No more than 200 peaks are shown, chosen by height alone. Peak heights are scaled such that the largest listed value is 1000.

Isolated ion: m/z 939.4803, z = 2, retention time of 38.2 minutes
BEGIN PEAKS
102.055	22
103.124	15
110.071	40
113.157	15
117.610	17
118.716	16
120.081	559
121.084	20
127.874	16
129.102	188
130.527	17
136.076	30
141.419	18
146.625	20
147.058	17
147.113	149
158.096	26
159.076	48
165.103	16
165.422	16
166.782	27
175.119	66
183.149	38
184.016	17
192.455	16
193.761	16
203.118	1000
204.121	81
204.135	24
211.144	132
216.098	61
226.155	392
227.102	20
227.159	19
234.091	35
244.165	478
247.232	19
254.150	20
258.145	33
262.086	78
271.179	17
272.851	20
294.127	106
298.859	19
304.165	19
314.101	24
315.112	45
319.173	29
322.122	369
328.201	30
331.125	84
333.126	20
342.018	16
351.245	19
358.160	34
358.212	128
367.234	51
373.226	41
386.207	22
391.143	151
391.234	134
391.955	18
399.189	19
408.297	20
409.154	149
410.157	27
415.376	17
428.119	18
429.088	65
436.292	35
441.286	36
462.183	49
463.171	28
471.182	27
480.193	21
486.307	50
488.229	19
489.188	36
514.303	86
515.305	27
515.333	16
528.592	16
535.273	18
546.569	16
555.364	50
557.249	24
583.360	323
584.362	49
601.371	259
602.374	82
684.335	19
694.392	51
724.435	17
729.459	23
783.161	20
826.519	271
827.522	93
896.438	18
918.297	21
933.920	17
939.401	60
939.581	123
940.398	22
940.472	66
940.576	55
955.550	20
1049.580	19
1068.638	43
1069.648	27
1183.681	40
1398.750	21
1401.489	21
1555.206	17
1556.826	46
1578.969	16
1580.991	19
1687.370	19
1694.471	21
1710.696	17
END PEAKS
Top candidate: [Carbamyl]-FMSASQDLEPKPLFPK
Probability correct: 99%
Mods: carbamylation on the N-terminus
Theoretical neutral mass: 1876.9393 Da
Mass error: +3.6 ppm
Explained intensity: 59%
Bond coverage: 12 of 15
From protein: FYN-binding protein 1 (FYB1, O15117)
Position in protein: 180-195
Organism: Homo sapiens
Residues the ladder does not order: F1-M2, S5-Q6, P12-L13
Marked peaks: imm E (102.055), imm F (120.081), imm F isotope (121.084), y1-H2O (129.102), y1 (147.113), internal SA (159.076), internal PL-CO (183.149), internal PL (211.144), internal SQ (216.098), y2-H2O (226.155), internal EP (227.102), y2-H2O isotope (227.159), y2 (244.165), a2 (294.127), b2 (322.122), internal SQD (331.125), internal DLE (358.160), internal PLF (358.212), b3-H2O (391.143), y3 (391.234), b3 (409.154), b3 isotope (410.157), internal PKPL (436.292), b4-H2O (462.183), b4 (480.193), y4-H2O (486.307), internal PKPLF (583.360), internal PKPLF isotope (584.362), y5 (601.371), y5 isotope (602.374), y6 (729.459), y7 (826.519), y7 isotope (827.522), y8 (955.550), y9 (1068.638), y9 isotope (1069.648), y10 (1183.681), y12 (1398.750), y14 (1556.826)

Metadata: This sample is of Homo sapiens origin. Conditions of this sample: clinical group: histologically normal; time: adult; material: platelets; extract: SDS-PAGE gel protein fractionation; method: gel fractionation, LTQ Orbitrap Velos; fraction: 35. Proteolysis was carried out with trypsin. MS2 fragmentation method: HCD.